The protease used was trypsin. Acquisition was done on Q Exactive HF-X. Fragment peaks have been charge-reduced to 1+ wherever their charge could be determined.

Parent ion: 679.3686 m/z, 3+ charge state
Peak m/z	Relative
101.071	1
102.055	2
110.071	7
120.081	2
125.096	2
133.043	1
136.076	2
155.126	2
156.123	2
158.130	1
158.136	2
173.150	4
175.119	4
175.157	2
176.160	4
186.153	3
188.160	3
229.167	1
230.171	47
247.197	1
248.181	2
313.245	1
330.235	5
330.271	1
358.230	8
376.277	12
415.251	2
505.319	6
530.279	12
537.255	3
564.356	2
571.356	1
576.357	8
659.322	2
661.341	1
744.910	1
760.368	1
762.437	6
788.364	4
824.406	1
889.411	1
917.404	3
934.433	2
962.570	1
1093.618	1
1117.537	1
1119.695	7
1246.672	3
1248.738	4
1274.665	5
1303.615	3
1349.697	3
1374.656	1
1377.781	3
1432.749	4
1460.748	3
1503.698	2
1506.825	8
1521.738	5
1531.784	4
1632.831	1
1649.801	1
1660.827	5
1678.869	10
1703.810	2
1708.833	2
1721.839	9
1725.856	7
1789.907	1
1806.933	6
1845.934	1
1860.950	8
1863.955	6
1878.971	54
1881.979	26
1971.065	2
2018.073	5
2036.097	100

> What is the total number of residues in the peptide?
11 residues.

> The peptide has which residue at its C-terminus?
Lysine (K).

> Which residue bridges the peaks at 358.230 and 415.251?
The gap equals 57.021 and corresponds to glycine (G), which has a residue mass of 57.021.

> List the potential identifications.
(+229.16)-QGDEEEK(+229.16)WAEK(+229.16) - almost certain

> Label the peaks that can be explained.
| m/z | ion |
|---|---|
| 101.071 | imm Q |
| 102.055 | imm E |
| 230.171 | whole tag |
| 330.235 | a1 |
| 358.230 | b1 |
| 376.277 | y1 |
| 415.251 | b2 |
| 505.319 | y2 |
| 530.279 | b3 |
| 576.357 | y3 |
| 659.322 | b4 |
| 744.910 | y8-H2O^2+ |
| 760.368 | a5 |
| 762.437 | y4 |
| 788.364 | b5 |
| 889.411 | a6 |
| 917.404 | b6 |
| 1119.695 | y5 |
| 1246.672 | a7 |
| 1248.738 | y6 |
| 1274.665 | b7 |
| 1377.781 | y7 |
| 1432.749 | a8 |
| 1460.748 | b8 |
| 1506.825 | y8 |
| 1531.784 | b9 |
| 1632.831 | a10 |
| 1660.827 | b10 |
| 1678.869 | y10 |
| 2036.097 | parent |

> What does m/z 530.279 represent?
The peak at m/z 530.279 is b3: the first 3 residues (QGD), charge 1+.

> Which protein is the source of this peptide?
Mothers against decapentaplegic homolog 5 (SMAD5, Q99717), residues 23 to 33 (other genes whose proteins hold it: 2).